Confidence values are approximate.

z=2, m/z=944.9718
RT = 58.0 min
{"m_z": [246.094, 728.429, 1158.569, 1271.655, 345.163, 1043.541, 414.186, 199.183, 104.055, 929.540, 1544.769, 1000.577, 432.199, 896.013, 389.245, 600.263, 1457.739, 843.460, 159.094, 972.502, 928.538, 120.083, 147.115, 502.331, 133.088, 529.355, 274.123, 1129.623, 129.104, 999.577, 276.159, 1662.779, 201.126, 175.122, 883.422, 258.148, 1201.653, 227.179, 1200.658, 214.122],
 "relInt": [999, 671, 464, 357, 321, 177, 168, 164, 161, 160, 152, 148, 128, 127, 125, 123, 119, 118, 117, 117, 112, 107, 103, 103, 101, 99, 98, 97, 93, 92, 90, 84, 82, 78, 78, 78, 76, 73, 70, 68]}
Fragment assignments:
y1 147.115
y2 276.159
y3 389.245
y4 502.331
y6 728.429
y7 843.460
y8 972.502
y9 1043.541
y10 1158.569
y11 1271.655
y12 1457.739
y13 1544.769
b2 246.094
b3 345.163
b4 432.199
y1-H2O 129.104
y2-H2O 258.148
b4-H2O 414.186
b5-H2O 600.263
int. LL-CO 199.183
int. NV 214.122
int. LL 227.179
int. SW 274.123
M immonium 104.055
W immonium 159.094
Shortlist:
1. MNVSWLDAEDPELLEK (almost certain, 99%)
Mods: none | Elemental formula: C83H129N19O29S | Calculated monoisotopic mass: 1887.8924 Da | Error: +19.4 ppm | Share of listed intensity explained: 77% | Cleavages seen: 13 of 15 | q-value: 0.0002 | Protein: tRNA dimethylallyltransferase (miaA, A0A2X0QGZ7) | Protein positions: 279-294 | Taxon: Brochothrix thermosphacta | Precursor neutral mass: 1887.929 Da

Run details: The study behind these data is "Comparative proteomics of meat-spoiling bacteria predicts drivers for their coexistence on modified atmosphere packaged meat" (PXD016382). Proteins were digested with trypsin. Mass spectrometer: Q Exactive HF-X. Fragmentation method: HCD.